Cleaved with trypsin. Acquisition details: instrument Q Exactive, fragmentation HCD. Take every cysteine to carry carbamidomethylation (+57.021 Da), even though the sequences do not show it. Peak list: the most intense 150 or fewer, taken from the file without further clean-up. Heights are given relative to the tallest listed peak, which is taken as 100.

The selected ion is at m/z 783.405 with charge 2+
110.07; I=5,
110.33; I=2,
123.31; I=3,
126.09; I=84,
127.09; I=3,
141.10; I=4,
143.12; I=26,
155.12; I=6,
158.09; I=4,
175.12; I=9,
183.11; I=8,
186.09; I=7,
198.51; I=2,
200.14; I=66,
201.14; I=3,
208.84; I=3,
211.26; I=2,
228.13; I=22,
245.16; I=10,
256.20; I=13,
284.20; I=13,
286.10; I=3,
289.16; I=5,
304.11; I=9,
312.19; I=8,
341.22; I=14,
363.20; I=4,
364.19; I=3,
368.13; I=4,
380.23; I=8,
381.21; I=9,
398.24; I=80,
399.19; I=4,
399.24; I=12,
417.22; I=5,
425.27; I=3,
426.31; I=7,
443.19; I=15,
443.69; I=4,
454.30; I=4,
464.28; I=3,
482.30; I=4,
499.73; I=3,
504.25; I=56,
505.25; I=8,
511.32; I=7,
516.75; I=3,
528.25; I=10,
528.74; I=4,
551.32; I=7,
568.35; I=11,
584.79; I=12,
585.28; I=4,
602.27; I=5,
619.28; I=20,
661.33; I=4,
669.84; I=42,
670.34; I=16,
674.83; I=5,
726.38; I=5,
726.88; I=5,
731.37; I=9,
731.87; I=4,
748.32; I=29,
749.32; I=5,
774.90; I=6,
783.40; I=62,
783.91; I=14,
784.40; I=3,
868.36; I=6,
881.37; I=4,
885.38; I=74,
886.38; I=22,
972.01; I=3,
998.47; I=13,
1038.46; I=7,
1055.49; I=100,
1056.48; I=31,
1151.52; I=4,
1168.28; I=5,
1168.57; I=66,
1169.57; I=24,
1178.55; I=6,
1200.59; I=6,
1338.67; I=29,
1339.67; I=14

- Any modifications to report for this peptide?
  Yes. Reportable: acetylation on K3.

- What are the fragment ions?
  H immonium (110.07), K(ac)-NH3 immonium (126.09), K(ac)-NH3 immonium isotope (127.09), K(ac) immonium (143.12), y1-NH3 (158.09), y1 (175.12), a2 (200.14), a2 isotope (201.14), b2 (228.13), IK[Acetyl]-CO internal (256.20), IK[Acetyl] internal (284.20), y2 (289.16), b6²⁺ (341.22), b3-H2O (380.23), b3-NH3 (381.21), b3 (398.24), b3 isotope (399.24), y3 (417.22), y7²⁺ (443.19), y7²⁺ isotope (443.69), y8²⁺ (499.73), y4 (504.25), y4 isotope (505.25), b4 (511.32), y9²⁺ (528.25), b5-NH3 (551.32), b5 (568.35), y10²⁺ (584.79), y5 (619.28), y11-NH3²⁺ (661.33), y11²⁺ (669.84), y11²⁺ isotope (670.34), y12²⁺ (726.38), y12²⁺ isotope (726.88), y6 (748.32), y6 isotope (749.32), precursor-NH3²⁺ (774.90), precursor²⁺ (783.40), precursor²⁺ isotope (783.91), y7-NH3 (868.36), y7 (885.38), y7 isotope (886.38), y8 (998.47), y9-NH3 (1038.46), y9 (1055.49), y9 isotope (1056.48), y10 (1168.57), y10 isotope (1169.57), y11 (1338.67), y11 isotope (1339.67)

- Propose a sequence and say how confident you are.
  NIK[Acetyl]LGIHEDSQNR
Conf.: good

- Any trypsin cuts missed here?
  Missed cleavages: none.

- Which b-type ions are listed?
  b2, b3, b4, b5 and b6.